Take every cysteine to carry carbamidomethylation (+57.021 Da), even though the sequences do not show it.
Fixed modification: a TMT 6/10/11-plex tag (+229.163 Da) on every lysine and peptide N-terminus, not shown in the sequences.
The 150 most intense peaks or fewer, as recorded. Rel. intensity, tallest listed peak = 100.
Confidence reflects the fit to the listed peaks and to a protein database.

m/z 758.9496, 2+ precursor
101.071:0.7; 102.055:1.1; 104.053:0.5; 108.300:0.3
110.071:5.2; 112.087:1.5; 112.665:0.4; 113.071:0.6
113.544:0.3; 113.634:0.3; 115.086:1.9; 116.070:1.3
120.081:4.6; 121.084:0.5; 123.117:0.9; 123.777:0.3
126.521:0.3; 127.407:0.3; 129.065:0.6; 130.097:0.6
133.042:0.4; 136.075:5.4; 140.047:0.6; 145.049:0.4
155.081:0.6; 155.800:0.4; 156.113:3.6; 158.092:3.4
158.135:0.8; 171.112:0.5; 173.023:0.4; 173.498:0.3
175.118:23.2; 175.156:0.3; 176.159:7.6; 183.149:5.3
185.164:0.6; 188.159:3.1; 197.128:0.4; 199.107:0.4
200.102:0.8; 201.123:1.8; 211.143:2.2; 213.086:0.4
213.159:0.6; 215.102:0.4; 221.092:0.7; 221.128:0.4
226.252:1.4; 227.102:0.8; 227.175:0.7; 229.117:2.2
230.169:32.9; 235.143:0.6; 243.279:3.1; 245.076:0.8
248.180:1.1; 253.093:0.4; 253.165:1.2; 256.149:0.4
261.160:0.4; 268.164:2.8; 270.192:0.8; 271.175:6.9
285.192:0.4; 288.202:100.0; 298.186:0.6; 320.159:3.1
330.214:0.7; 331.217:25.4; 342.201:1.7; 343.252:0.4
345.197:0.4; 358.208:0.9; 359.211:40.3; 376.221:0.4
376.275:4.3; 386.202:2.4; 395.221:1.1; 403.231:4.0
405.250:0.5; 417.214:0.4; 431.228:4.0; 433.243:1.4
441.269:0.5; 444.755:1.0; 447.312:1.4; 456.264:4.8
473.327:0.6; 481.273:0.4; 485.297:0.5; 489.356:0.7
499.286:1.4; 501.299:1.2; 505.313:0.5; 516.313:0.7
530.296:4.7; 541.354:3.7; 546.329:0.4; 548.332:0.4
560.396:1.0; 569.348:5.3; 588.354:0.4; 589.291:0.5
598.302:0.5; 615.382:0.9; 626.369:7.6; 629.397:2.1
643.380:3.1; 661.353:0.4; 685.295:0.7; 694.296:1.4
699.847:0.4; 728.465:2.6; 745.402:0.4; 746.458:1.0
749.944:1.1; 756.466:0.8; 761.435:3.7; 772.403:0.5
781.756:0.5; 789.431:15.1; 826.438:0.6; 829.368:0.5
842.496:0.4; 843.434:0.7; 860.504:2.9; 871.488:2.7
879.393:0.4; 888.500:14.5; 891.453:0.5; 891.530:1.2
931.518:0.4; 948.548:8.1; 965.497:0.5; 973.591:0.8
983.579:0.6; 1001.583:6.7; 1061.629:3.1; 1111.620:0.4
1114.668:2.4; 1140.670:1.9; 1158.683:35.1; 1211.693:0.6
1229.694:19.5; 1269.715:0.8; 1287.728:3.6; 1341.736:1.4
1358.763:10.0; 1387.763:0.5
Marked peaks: y1 = 175.118, y2 = 288.202, y3 = 403.231, y4 = 516.313, y5 = 629.397, y6 = 728.465, y7 = 891.530, y8 = 948.548, y9 = 1061.629, y10 = 1158.683, b1 = 359.211, b2 = 456.264, b3 = 569.348, b4 = 626.369, b5 = 789.431, b6 = 888.500, b7 = 1001.583, b8 = 1114.668, b9 = 1229.694, y1-NH3 = 158.092, y2-H2O = 270.192, y2-NH3 = 271.175, y3-NH3 = 386.202, y4-NH3 = 499.286, y8-NH3 = 931.518, y10-H2O = 1140.670, b7-H2O = 983.579, b9-H2O = 1211.693, a1 = 331.217, a3 = 541.354, a5 = 761.435, a6 = 860.504, a7 = 973.591, precursor-H2O 2+ = 749.944, int(IG) = 171.112, int(PI-CO) = 183.149, int(VI-CO) = 185.164, int(LD-CO) = 201.123, int(PI) = 211.143, int(VI) = 213.159, int(GY) = 221.092, int(IL) = 227.175, int(LD) = 229.117, int(PIG) = 268.164, int(GYV) = 320.159, int(ILD) = 342.201, int(YVI) = 376.221, int(PIGY) = 431.228, int(IGYV) = 433.243, int(VILD) = 441.269, int(PIGYV) = 530.296, int(PIGYVI) = 643.380, immonium E = 102.055, immonium R-NH3 = 112.087, immonium Y = 136.075, tag ion = 230.169
Potential peptides:
  EPIGYVILDLR [0.99]
Formula: C68[13C]4H118N15[15N]O19
Monoisotopic mass: 1515.8864 Da
Precursor error: -1.1 ppm
Cleavages seen: 10 of 10
Protein's organism: Nematostella vectensis
Precursor neutral mass: 1515.885 Da
Stretches of unproven order: none

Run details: The material is from Nematostella vectensis. Experimental condition: material: decellularized mesoglea (extracellular matrix). The proteins had been digested by trypsin. Recorded on Q Exactive.